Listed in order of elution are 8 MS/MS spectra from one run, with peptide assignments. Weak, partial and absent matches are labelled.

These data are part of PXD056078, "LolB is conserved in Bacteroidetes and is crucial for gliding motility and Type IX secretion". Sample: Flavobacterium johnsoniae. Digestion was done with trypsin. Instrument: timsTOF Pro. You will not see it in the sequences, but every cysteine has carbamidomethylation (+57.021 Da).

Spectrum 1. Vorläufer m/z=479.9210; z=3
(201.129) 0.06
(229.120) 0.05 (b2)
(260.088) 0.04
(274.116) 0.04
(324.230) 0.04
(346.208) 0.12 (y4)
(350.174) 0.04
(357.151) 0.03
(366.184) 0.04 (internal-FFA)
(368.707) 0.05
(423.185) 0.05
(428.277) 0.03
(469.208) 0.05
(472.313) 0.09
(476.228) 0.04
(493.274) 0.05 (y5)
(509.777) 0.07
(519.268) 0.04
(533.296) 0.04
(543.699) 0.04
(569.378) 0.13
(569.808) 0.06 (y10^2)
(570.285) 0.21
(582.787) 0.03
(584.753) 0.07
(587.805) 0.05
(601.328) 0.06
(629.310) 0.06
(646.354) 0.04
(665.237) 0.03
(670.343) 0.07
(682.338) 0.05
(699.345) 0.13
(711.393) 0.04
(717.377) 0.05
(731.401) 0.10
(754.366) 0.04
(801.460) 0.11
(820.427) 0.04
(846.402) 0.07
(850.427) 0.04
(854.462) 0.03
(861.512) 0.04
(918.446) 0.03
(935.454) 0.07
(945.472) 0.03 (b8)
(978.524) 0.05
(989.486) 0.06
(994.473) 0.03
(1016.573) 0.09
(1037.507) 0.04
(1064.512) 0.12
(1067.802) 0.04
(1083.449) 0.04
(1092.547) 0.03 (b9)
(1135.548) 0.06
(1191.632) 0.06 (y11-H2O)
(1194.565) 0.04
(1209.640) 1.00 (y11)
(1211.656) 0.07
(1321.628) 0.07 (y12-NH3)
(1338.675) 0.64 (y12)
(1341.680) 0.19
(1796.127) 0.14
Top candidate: VEALRNDFFAAGK
How sure: 0.90

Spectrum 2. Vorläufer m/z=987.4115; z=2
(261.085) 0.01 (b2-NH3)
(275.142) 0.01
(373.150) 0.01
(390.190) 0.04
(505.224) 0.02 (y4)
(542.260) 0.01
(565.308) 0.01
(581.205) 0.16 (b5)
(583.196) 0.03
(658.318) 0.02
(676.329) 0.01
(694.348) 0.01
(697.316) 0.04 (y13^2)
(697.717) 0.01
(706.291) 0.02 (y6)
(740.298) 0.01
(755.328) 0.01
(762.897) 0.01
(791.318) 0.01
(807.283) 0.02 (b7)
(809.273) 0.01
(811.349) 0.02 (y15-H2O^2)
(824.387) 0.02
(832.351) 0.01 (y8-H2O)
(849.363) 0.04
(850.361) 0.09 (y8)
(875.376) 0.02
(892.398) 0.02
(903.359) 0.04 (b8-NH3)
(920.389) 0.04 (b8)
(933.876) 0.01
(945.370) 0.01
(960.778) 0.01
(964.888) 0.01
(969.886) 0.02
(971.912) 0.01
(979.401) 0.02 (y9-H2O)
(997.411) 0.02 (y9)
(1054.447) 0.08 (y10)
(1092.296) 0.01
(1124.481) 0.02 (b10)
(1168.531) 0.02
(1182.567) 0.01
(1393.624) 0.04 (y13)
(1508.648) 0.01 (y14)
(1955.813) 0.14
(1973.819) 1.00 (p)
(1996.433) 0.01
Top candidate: YNGMDPEIGFGSSNDDQK
How sure: 0.90

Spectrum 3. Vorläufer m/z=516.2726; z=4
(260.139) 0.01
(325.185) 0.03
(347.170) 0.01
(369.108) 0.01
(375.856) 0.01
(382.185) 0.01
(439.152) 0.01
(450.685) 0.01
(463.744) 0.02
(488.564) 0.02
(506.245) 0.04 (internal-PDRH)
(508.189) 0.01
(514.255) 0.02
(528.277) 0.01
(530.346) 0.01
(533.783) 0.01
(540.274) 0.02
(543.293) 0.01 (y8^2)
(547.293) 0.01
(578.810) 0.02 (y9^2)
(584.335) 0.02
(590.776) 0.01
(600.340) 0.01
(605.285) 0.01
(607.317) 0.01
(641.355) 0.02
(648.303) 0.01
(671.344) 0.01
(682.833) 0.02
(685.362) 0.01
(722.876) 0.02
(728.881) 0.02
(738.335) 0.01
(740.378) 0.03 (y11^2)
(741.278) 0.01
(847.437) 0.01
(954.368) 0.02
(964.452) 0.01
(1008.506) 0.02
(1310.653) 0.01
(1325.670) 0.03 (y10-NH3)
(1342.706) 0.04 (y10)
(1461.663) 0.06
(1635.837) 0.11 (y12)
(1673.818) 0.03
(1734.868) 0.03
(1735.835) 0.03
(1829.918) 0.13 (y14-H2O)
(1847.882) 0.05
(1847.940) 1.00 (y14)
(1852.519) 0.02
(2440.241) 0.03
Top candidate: TIPDRHWATYYRDVLR
How sure: 0.90

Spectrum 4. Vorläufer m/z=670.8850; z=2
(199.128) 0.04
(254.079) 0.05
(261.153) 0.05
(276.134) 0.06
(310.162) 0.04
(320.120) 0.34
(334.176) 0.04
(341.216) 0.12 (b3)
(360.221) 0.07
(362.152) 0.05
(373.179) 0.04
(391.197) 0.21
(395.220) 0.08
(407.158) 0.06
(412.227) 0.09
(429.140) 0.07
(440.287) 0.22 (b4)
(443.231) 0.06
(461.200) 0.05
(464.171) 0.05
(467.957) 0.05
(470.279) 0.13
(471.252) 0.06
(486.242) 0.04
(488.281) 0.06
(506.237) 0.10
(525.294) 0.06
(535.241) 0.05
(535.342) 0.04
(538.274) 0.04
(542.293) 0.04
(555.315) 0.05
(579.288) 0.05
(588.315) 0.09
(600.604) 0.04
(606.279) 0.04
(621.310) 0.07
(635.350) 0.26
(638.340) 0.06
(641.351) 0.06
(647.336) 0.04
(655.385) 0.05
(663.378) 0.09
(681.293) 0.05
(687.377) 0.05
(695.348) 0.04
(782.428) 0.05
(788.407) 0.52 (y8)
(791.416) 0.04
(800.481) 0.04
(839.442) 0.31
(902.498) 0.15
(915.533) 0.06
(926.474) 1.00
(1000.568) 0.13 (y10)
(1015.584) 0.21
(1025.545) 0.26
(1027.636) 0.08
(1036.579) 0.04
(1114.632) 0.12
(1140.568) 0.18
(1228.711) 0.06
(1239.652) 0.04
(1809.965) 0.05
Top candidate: INIVIPMAGLGSR
How sure: 0.90

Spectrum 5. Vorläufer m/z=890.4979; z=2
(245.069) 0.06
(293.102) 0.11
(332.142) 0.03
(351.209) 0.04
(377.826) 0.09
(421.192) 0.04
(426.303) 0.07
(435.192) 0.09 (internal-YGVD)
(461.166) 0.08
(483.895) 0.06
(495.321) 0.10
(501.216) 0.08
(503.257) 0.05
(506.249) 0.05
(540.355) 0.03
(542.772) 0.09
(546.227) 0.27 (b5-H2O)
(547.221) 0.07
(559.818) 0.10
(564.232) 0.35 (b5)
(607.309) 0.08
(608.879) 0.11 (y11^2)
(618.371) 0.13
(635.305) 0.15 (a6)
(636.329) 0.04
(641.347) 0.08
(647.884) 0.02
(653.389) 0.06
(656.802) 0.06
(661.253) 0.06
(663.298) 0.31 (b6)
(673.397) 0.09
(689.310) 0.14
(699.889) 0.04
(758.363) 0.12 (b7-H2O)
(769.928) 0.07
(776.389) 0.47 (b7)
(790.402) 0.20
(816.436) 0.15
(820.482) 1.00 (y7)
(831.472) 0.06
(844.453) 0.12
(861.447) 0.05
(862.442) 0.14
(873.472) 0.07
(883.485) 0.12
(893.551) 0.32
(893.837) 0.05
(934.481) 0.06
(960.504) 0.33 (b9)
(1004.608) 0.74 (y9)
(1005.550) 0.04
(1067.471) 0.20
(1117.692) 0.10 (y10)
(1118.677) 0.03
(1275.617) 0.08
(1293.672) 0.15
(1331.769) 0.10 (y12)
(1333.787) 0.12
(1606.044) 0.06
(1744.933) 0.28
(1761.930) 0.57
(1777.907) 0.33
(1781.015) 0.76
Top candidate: EYGVDVLLAPALNIHR
How sure: 0.90

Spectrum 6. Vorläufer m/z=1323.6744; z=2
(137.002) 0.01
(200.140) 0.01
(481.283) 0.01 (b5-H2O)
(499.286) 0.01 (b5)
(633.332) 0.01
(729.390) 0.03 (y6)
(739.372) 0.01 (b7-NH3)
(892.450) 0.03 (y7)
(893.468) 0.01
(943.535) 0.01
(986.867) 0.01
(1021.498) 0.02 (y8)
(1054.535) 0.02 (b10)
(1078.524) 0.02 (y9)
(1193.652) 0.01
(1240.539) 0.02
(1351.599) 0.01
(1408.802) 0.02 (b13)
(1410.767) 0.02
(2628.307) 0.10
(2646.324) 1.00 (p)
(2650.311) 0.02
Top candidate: TNIAVQENALQILCGEYPNTIER
How sure: 0.90

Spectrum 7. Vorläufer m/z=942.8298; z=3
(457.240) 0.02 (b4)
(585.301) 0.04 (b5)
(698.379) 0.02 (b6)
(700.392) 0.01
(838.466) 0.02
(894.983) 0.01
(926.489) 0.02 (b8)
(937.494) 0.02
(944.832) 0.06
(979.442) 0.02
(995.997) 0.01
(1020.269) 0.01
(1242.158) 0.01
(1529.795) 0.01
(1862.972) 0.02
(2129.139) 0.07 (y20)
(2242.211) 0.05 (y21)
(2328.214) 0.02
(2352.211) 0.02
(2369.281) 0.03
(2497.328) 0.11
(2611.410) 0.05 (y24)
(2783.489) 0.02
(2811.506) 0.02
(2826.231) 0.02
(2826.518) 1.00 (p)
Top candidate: SQLQQLEVISGLSAEEAKEQLVEGLK
How sure: 0.60

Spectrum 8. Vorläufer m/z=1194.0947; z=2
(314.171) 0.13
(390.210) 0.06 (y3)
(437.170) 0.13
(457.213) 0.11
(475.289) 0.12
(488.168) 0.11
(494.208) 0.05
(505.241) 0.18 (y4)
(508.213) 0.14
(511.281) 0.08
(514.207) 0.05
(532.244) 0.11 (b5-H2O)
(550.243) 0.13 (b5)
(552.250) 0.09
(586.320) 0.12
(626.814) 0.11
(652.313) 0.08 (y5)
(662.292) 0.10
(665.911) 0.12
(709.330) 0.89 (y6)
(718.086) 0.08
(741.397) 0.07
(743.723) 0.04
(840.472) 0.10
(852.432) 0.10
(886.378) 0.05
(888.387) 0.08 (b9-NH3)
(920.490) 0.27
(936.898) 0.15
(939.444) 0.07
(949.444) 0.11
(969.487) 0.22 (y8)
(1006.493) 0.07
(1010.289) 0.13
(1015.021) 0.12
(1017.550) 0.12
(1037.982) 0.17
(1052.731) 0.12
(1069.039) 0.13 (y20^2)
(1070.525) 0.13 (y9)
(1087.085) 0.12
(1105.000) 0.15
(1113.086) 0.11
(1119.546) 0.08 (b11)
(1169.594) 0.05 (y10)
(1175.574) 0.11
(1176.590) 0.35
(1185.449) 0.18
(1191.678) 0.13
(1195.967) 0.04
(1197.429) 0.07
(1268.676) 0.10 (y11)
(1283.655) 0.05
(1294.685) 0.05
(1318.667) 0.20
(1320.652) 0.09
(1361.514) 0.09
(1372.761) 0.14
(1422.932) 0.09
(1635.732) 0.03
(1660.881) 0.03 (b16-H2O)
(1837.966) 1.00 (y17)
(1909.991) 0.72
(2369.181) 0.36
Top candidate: YSIDAPSNGTLVVTFIGFDSQR
How sure: 0.90